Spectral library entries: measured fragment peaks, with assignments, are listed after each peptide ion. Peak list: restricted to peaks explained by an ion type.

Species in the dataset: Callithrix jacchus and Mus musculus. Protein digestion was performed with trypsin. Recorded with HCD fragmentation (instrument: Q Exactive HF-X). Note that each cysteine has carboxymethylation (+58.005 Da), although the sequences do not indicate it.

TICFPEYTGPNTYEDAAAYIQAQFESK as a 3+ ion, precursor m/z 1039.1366
215.139 (511) [b2]
227.102 (211) [int(PE)]
234.144 (348) [y2]
235.107 (124) [int(AY)]
242.150 (134) [int(IQ)]
345.176 (154) [y3-H2O]
363.186 (159) [y3]
364.151 (116) [int(FES)]
376.153 (584) [b3]
390.164 (162) [int(PEY)]
491.214 (115) [int(PEYT)]
510.256 (460) [y4]
523.219 (153) [b4]
621.289 (149) [y5-NH3]
638.311 (314) [y5]
709.350 (698) [y6]
819.400 (128) [y7-H2O]
820.378 (384) [y7-NH3]
837.409 (763) [y7]
894.367 (149) [b7-H2O]
912.381 (215) [b7]
950.495 (876) [y8]
995.417 (160) [b8-H2O]
1013.425 (187) [b8]
1113.556 (1000) [y9]
1184.593 (816) [y10]
1255.631 (449) [y11]
1326.668 (156) [y12]
1441.688 (217) [y13]
1570.737 (190) [y14]
Certainty: 99%